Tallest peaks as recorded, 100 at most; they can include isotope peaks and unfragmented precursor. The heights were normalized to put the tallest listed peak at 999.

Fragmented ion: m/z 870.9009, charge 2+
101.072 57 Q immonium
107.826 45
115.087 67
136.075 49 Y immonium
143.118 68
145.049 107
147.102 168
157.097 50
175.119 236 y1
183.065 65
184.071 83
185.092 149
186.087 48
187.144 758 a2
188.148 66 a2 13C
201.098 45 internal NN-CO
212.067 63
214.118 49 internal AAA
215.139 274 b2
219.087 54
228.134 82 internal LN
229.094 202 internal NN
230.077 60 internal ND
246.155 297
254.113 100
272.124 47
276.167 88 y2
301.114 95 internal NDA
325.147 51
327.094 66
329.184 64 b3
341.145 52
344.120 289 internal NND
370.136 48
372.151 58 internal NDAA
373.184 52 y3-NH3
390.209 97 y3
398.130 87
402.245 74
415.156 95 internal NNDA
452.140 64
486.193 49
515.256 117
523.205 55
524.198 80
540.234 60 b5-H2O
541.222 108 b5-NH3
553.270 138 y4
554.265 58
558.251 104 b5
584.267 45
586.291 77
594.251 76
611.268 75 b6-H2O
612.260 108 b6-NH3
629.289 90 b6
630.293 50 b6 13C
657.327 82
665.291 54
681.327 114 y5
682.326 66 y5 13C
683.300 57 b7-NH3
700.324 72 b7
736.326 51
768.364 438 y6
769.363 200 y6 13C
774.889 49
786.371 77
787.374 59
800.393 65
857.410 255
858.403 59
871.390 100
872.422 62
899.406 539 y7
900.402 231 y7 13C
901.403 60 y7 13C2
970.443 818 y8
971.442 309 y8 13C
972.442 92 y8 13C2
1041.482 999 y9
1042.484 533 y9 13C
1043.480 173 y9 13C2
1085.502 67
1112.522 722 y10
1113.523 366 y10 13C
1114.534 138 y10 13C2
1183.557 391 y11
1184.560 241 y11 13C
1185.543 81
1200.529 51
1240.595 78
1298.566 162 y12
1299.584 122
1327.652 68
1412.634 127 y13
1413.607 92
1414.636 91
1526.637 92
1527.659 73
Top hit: TLNNDAAAAMSQYNTR - 0.99
Molecular formula: C70H113N23O27S; Monoisotopic mass: 1739.7897 Da; Mass error: -1.4 ppm; Matched intensity: 71%; Bond coverage: 14 of 15; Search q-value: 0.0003; Protein match: Uncharacterized protein (CHLRE_12g531800v5, A8IVW2); Observed mass: 1739.787 Da; Order not shown by the fragments: T1-L2

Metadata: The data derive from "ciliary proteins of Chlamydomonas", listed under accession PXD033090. Sample organism: Chlamydomonas reinhardtii. The sample: strain: 21gr (CC-1690, mt+); genotype: wild type; material: cilia. Peptides were produced with trypsin as the protease. The mass spectrometer used was Q Exactive HF, with HCD as the fragmentation method.